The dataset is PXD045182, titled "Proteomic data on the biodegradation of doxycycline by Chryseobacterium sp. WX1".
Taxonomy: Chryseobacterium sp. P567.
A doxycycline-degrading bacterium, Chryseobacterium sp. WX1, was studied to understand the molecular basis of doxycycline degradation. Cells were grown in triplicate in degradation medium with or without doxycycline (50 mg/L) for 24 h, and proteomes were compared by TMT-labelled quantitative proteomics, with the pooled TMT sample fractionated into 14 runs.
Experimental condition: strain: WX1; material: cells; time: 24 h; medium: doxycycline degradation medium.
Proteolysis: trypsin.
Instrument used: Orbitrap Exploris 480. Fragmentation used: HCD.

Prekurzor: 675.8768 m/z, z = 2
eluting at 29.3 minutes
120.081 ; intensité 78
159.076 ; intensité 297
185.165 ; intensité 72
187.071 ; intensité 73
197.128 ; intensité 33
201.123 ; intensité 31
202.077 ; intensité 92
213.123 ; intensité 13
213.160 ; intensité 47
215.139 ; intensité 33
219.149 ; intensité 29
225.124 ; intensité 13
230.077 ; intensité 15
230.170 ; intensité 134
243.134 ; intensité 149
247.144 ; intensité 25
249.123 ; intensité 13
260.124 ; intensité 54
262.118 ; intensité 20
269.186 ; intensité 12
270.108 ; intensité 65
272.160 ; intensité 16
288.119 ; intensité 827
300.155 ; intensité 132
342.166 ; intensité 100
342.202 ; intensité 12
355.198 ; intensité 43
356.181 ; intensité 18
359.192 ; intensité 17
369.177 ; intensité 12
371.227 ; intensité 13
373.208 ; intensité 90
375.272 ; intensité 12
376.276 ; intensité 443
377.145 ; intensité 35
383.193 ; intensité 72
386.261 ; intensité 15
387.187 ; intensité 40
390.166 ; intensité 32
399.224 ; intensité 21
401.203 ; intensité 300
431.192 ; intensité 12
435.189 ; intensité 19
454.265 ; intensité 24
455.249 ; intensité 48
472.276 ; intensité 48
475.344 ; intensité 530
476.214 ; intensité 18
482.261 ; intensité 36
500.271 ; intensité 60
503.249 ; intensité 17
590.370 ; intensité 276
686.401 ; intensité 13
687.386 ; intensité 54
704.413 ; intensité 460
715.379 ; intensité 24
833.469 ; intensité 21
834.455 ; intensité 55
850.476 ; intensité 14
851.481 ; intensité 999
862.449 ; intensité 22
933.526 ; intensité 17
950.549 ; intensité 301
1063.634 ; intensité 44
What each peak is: 376.28: y1, 475.34: y2, 590.37: y3, 704.41: y4, 851.48: y5, 950.55: y6, 1063.63: y7, 159.08: b2, 288.12: b3, 401.20: b4, 500.27: b5, 686.40: y4-H2O, 687.39: y4-NH3, 833.47: y5-H2O, 834.46: y5-NH3, 933.53: y6-NH3, 270.11: b3-H2O, 383.19: b4-H2O, 482.26: b5-H2O, 260.12: a3, 373.21: a4, 472.28: a5, 185.17: LV-CO internal, 187.07: GE internal, 213.16: LV internal, 215.14: EL-CO internal, 219.15: VF-CO internal, 225.12: EL-H2O internal, 230.08: ND internal, 243.13: EL internal, 247.14: VF internal, 262.12: FN internal, 300.16: GEL internal, 342.20: ELV internal, 377.15: FND internal, 399.22: GELV internal, 476.21: VFND internal, 120.08: imm(F), 230.17: intact tag
ID: TGELVFNDVK[TMT6plex] [almost certain]
Mods: a TMT 6/10/11-plex tag on K10 | Formula: C58[13C]4H100N13[15N]O19 | Calculated monoisotopic mass: 1349.7394 Da